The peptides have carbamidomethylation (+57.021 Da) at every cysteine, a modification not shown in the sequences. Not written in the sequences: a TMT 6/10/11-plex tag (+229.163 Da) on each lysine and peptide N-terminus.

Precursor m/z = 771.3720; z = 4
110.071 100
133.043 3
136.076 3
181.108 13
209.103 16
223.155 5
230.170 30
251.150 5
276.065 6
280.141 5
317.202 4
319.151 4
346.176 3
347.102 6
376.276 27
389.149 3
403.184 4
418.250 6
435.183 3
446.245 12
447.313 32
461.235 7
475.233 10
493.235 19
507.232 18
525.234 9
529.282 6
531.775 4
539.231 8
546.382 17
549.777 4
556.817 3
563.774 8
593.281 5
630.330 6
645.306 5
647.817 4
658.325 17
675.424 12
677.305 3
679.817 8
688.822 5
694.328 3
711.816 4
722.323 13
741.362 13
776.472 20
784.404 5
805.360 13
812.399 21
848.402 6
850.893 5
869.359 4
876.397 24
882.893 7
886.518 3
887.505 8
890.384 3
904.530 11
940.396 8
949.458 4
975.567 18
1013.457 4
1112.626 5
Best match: SEM(ox)EM(ox)AHLYSLCDAAHAQTEVAK (near certain, 99%)
PTMs: oxidation on M3 and oxidation on M5
Chemical formula: C124[13C]8H210N32[15N]2O44S3
Calculated mass: 3081.4611 Da
Error: -0.7 ppm
Share of listed intensity explained: 72%
Peak labels:
376.276 y1
447.313 y2
546.382 y3
675.424 y4
776.472 y5
904.530 y6
975.567 y7
1112.626 y8
556.817 y8^2
317.202 b1
446.245 b2
593.281 b3
722.323 b4
869.359 b5
940.396 b6
539.231 b7^2
677.305 b9^2
886.518 y6-H2O
887.505 y6-NH3
529.282 b3-CH4SO
658.325 b4-CH4SO
805.360 b5-CH4SO
876.397 b6-CH4SO
1013.457 b7-CH4SO
711.816 b10-H2O^2
418.250 a2
694.328 a4
181.108 AH-CO internal
209.103 AH internal
223.155 HL-CO internal
251.150 HL internal
276.065 CD internal
280.141 AAH internal
347.102 CDA internal
389.149 LCD internal
110.071 immonium H
133.043 immonium C(cam)
136.076 immonium Y
230.170 cleaved tag

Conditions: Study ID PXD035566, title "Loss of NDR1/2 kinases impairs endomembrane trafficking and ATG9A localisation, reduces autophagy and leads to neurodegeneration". Sample: Mus musculus. Sample details: strain: C57BL/6J background; material: hippocampus; time: postnatal day 20; extract: total proteome (phospho-enrichment flow-through), high-pH reversed-phase fraction; tmt mix: 5 control and 5 Ndr1/2 double knockout hippocampi; fraction: high-pH fraction 4. The digestion used trypsin. MS instrument: Orbitrap Eclipse | fragmentation: HCD.